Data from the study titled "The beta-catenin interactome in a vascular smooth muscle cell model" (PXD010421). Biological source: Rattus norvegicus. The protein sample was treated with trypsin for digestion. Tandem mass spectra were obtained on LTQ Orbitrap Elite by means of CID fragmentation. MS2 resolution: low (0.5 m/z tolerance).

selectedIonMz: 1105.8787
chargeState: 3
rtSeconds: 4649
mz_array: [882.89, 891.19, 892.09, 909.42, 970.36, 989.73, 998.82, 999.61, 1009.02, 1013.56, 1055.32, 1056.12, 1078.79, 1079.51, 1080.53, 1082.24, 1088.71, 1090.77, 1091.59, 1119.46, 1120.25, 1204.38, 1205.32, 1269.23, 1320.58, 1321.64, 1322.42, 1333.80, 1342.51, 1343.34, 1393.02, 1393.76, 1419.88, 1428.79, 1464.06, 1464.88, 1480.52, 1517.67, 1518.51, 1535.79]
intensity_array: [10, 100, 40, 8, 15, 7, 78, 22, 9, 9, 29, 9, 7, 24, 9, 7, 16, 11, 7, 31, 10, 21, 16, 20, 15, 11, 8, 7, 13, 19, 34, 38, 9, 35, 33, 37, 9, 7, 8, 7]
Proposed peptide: [+57.0215]-FGQAATM[+15.9949]EGIGAIGGTPPAFNRPAPGAEFAPNK
Confidence in the match: unlikely
Neutral mass: 3314.614 Da
Assignments:
ion	m/z
y17++	891.19
y20++	998.82
y21++	1055.32
y22++	1090.77
y25++	1204.38
y27++	1342.51
y28++	1393.02
y30++	1464.06
b8	909.42
b10	1079.51
b13	1320.58
b16	1535.79
y20-H2O++	989.73
b16-H2O	1517.67
y19++ or y30-H2O+++	970.36
y23++ or b11-NH3	1119.46
b10 isotope	1080.53
b13 isotope	1321.64